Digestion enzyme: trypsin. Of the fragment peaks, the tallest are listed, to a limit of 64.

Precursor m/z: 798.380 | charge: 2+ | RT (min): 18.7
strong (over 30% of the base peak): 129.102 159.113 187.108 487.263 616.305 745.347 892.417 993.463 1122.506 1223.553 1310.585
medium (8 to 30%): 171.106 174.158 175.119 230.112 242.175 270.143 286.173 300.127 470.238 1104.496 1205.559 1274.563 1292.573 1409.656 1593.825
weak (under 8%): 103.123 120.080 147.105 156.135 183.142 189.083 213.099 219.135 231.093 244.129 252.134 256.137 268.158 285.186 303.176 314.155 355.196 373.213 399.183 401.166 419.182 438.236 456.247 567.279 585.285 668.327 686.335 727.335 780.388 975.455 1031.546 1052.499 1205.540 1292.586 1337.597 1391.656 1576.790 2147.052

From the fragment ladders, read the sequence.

Neutral mass 1594.745 Da (precursor m/z 798.380, 2+).

y ladder, read from the C-terminal end, beginning with water plus a proton (19.018):
y1 175.119: +156.101 = R
y2 303.176: +128.057 = Q
y4 487.263: +184.087 = a mass that would fit P + S
y5 616.305: +129.042 = E
y6 745.347: +129.042 = E
y7 892.417: +147.070 = F
y8 993.463: +101.046 = T
y9 1122.506: +129.043 = E
y10 1223.553: +101.047 = T
y11 1310.585: +87.032 = S
y12 1409.656: +99.071 = V
From the end of the y ladder to the whole peptide (MH+): 186.10 = a mass that would fit W, or S + V

In the b series, reading runs from the N-terminus and begins at a proton (1.007):
b2 187.108: +186.101 = a mass that would fit S + V
b3 286.173: +99.065 = V

These singly charged ions give only part of the sequence: <186.101>VSTETFEE<184.087>QR.

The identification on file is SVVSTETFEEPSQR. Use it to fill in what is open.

- SV: calculated 186.100, observed 186.101
- PS: calculated 184.085, observed 184.087
Total: 1594.747 Da calculated, 1594.745 Da from the precursor.

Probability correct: 0.99
Annotation: {"993.463": "y8", "1310.585": "y11", "187.108": "b2", "487.263": "y4", "159.113": "a2", "892.417": "y7", "1122.506": "y9", "745.347": "y6", "1223.553": "y10", "616.305": "y5", "1409.656": "y12", "286.173": "b3", "1292.573": "y11-H2O", "1104.496": "y9-H2O", "470.238": "y4-NH3", "175.119": "y1", "975.455": "y8-H2O", "355.196": "b4-H2O", "1205.540": "y10-H2O", "727.335": "y6-H2O", "456.247": "b5-H2O", "120.080": "F immonium", "585.285": "b6-H2O", "686.335": "b7-H2O", "303.176": "y2"}